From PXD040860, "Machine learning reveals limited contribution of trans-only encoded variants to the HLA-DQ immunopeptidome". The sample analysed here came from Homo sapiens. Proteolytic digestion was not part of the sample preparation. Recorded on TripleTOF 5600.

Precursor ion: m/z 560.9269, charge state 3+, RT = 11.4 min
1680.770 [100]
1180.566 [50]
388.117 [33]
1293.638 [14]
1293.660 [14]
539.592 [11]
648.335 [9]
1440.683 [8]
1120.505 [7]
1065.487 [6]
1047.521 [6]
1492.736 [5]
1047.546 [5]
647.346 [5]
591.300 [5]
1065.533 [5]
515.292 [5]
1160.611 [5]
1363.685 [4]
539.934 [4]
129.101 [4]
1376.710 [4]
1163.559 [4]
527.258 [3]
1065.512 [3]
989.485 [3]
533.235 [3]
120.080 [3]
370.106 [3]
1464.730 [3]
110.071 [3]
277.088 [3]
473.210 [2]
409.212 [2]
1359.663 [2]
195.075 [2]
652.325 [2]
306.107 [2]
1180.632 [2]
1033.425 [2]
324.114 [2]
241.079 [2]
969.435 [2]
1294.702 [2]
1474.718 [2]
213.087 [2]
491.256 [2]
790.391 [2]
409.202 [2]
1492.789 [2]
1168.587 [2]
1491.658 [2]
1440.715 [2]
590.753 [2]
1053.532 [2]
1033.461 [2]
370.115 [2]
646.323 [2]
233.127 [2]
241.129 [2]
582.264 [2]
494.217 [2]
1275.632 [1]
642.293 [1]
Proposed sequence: (-17.03)-QEM(+15.99)IGGFRDTREKD
Conf.: highly likely
PTMs: cyclisation to pyroglutamate on the N-terminus and oxidation on M3
Calculated mass: 1679.7573 Da
Mass error: +0.9 ppm
Intensity explained: 37%
Bonds covered: 4 of 13
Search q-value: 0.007
Source protein: Complement C3 (C3, Q2UVX4)
Order taken from the database: Q1-E2, G5-D9, T10-D14
What each peak is:
120.08	Imm-F
213.09	a2
241.08	b2
370.11	b3-H2O
388.12	b3
515.29	TREK internal
539.59	prec-CH4SO(3+)
648.34	y5
969.44	b9-CH4SO
1033.43	b9
1163.56	y10-NH3
1180.57	y10
1275.63	y11-H2O
1293.66	y11
1440.68	y12